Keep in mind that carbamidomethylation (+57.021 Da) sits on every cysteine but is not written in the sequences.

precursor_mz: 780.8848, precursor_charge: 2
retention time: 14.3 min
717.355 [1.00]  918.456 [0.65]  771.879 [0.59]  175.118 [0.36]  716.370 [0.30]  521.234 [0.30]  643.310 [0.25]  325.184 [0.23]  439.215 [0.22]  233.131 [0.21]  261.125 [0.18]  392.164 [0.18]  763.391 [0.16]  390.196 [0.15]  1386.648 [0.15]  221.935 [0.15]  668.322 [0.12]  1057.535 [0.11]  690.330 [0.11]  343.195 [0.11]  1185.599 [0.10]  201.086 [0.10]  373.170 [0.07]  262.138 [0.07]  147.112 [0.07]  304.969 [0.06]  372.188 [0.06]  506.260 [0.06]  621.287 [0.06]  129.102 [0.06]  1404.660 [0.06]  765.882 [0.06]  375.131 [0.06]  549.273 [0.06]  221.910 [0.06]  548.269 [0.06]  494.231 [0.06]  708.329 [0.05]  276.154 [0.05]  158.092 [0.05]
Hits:
* EAASQRPLSSSASNR (prob. 99%)
Mods: none
Mass error: -6.5 ppm
Organism: Mus musculus
Precursor neutral mass: 1559.755 Da
Stretches of unproven order: A3-R6, P7-L8, S10-A12, S13-N14
Matched peaks: 175.118 is y1, 621.287 is y6, 708.329 is y7, 918.456 is y9, 716.370 is y14^2, 201.086 is b2, 643.310 is b6, 1185.599 is b12, 1386.648 is b14, 158.092 is y1-17, 1057.535 is y10-17, 771.879 is prec-18^2

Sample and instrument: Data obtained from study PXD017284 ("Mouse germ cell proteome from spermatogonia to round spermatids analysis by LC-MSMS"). Taxonomy: Mus musculus. The peptides result from digestion with trypsin. Instrument and fragmentation method: Q Exactive HF, HCD.